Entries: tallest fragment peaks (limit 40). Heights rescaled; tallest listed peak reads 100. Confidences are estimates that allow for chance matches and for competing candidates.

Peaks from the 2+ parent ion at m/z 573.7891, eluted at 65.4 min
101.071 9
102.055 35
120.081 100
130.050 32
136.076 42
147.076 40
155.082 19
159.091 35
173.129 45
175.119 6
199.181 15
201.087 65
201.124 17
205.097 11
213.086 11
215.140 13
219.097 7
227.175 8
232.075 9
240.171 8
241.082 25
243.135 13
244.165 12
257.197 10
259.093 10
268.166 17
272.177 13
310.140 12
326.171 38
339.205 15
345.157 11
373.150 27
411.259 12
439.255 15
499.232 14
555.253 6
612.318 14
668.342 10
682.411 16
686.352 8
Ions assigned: 201.087 [y2-H2O], 173.129 [a2], 159.091 [Imm-W], 102.055 [Imm-E], 373.150 [internal GEW], 201.124 [b2], 668.342 [b6-H2O], 686.352 [b6], 219.097 [y2], 555.253 [b5-H2O]
Suggested sequence: TVGEWIIEEA 90%
Mods: none | Elemental formula: C52H79N11O18 | Monoisotopic mass: 1145.5605 Da | Share of listed intensity explained: 31%

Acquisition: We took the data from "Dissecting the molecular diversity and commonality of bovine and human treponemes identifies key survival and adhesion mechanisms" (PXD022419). Conditions of this sample: organism: Treponema pedis; material: cell pellet. Peptides were produced with trypsin as the protease. Spectra from Q Exactive.